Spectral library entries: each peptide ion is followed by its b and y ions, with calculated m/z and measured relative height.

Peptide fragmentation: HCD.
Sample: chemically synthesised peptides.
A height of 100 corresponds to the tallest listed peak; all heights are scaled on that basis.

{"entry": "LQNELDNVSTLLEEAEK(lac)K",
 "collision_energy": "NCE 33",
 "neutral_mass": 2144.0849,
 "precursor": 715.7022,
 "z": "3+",
 "mass": [147.113,242.150,347.229,356.193,476.271,485.235,547.309,598.320,676.351,713.346,805.394,827.389,918.478,926.458,1031.562,1132.610,1219.642],
 "rel": [36,38,75,11,24,23,35,11,59,15,94,61,100,20,26,19,24],
 "label": ["y1","b2","y2","b3","y3","b4","y4","b5","y5","b6","y6","b7","y7","b8","y8","y9","y10"]}

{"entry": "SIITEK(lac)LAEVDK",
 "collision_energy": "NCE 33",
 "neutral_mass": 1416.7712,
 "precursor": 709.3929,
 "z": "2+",
 "mass": [147.113,201.123,262.140,314.207,361.208,415.255,490.251,544.298,552.793,561.288,674.372,874.488,1003.531,1104.578,1217.662],
 "rel": [19,77,26,15,22,7,26,14,10,46,41,39,41,100,44],
 "label": ["y1","b2","y2","b3","y3","b4","y4","b5","y9^2","y5","y6","y7","y8","y9","y10"]}

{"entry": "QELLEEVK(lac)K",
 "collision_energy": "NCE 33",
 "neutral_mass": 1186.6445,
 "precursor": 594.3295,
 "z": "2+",
 "mass": [147.113,258.108,347.229,371.193,446.297,484.277,575.340,704.383,817.467,930.551],
 "rel": [74,49,87,79,33,17,56,100,68,40],
 "label": ["y1","b2","y2","b3","y3","b4","y4","y5","y6","y7"]}

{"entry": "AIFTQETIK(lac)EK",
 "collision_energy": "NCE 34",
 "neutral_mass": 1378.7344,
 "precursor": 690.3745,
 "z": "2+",
 "mass": [147.113,185.128,276.155,332.197,476.271,589.356,690.346,690.403,819.446,904.477,947.504,1048.552,1195.620],
 "rel": [82,70,25,9,81,22,100,37,69,58,53,71,56],
 "label": ["y1","b2","y2","b3","y3","y4","b6","y5","y6","b8","y7","y8","y9"]}